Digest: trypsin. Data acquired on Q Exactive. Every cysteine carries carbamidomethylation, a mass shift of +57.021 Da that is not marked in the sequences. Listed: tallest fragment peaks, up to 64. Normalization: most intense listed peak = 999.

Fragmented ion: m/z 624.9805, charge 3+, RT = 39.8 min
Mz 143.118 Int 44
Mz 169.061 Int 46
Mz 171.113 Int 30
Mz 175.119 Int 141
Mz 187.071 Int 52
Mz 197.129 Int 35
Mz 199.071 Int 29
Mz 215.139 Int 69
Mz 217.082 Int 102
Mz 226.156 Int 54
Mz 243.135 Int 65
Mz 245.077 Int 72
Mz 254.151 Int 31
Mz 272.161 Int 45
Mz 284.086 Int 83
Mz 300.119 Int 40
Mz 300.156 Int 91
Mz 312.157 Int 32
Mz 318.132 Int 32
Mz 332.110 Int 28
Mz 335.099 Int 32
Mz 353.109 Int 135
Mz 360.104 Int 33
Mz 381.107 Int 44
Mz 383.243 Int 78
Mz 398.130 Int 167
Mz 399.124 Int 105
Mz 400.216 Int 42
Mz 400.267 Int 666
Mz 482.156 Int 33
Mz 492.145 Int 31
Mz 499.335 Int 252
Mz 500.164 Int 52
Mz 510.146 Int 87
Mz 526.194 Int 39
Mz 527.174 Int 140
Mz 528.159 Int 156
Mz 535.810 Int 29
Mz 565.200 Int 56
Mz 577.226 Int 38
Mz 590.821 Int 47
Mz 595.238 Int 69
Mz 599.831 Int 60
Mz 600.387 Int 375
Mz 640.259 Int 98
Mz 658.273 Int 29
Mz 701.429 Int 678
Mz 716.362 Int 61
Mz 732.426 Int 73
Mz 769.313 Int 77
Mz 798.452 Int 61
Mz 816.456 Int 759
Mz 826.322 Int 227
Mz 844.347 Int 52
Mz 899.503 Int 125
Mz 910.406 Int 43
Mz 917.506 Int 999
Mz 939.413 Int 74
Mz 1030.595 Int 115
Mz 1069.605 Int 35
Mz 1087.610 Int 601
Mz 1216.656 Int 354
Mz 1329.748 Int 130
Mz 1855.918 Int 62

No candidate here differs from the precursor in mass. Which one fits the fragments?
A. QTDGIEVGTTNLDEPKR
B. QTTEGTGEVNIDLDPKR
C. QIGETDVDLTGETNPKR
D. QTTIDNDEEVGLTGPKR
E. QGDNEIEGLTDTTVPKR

The answer is QGDNEIEGLTDTTVPKR, option E. Matching the b and y ions to the spectrum gives 2 for A, 4 for B, 2 for C, 2 for D and 11 for E.

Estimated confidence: confident
Interpreted peaks: 143.118 = internal-GL-CO, 169.061 = b2-NH3, 171.113 = internal-GL, 175.119 = y1, 187.071 = internal-EG, 197.129 = internal-VP, 199.071 = internal-TD-H2O, 215.139 = internal-LT, 217.082 = internal-TD, 226.156 = internal-PK, 243.135 = internal-EI, 254.151 = internal-GLT-H2O, 272.161 = internal-GLT, 284.086 = b3-NH3, 300.119 = internal-TDT-H2O, 300.156 = internal-IEG, 318.132 = internal-TDT, 383.243 = y3-NH3, 398.130 = b4-NH3, 400.216 = y7-NH3(2+), 400.267 = y3, 499.335 = y4, 526.194 = b5-H2O, 527.174 = b5-NH3, 599.831 = y11-H2O(2+), 600.387 = y5, 640.259 = b6-NH3, 701.429 = y6, 798.452 = y7-H2O, 816.456 = y7, 826.322 = b8-NH3, 899.503 = y8-H2O, 917.506 = y8, 939.413 = b9-NH3, 1030.595 = y9, 1069.605 = y10-H2O, 1087.610 = y10, 1216.656 = y11, 1329.748 = y12